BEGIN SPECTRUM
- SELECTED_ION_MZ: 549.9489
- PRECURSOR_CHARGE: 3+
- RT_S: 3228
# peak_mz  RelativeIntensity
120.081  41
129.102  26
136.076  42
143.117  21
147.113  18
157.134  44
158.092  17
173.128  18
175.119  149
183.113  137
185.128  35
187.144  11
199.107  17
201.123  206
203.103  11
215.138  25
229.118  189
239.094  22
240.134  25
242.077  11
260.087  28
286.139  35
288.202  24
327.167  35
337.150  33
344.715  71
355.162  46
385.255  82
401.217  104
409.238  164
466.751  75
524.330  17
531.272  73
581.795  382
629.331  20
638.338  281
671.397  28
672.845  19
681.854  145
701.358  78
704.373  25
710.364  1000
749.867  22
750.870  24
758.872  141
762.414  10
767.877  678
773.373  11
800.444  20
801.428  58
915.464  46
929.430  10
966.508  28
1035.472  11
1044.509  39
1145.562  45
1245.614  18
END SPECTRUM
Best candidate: LDGSLTEDEFRPLR
Assignment confidence: firm
Modified residues: none; Calculated mass: 1646.8264 Da; Precursor error: -0.9 ppm; Cleavages seen: 12 of 13; Source protein: Nitrite/sulfite reductase, hemoprotein beta-component, ferrodoxin domain protein (Pden_0655, A1AZS3); Species: Paracoccus denitrificans; Neutral mass: 1646.825 Da; Order not shown by the fragments: F10-R11
Matched peaks: y12++ at 710.364 | y13++ at 767.877 | y9++ at 581.795 | y10++ at 638.338 | a2+ at 201.123 | b2+ at 229.118 | y6++ at 409.238 | y1+ at 175.119 | y11++ at 681.854 | y13-H2O++ at 758.872 | y3+ at 385.255 | y12-H2O++ at 701.358 | y7++ at 466.751 | y8++ at 531.272 | y5++ at 344.715 | b4-H2O+ at 355.162 | y7-NH3+ at 915.464 | y9-NH3+ at 1145.562 | immonium F at 120.081 | y8-NH3+ at 1044.509 | b3+ at 286.139 | internal DGS at 260.087 | y5-NH3+ at 671.397 | internal LT at 215.138 | y2+ at 288.202 | y10-H2O++ at 629.331 | y6-NH3+ at 800.444 | y11-H2O++ at 672.845 | y1-NH3+ at 158.092 | y4-NH3+ at 524.330 | internal DGS-H2O at 242.077 | internal LT-CO at 187.144

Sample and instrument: Taxonomy: Paracoccus denitrificans SD1. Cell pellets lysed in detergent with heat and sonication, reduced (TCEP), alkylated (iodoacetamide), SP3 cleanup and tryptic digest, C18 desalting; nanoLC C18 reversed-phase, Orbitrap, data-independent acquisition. Recorded for this sample: material: cells. Digestion protease: trypsin. Precursors were fragmented using HCD; instrument: Orbitrap Exploris 480.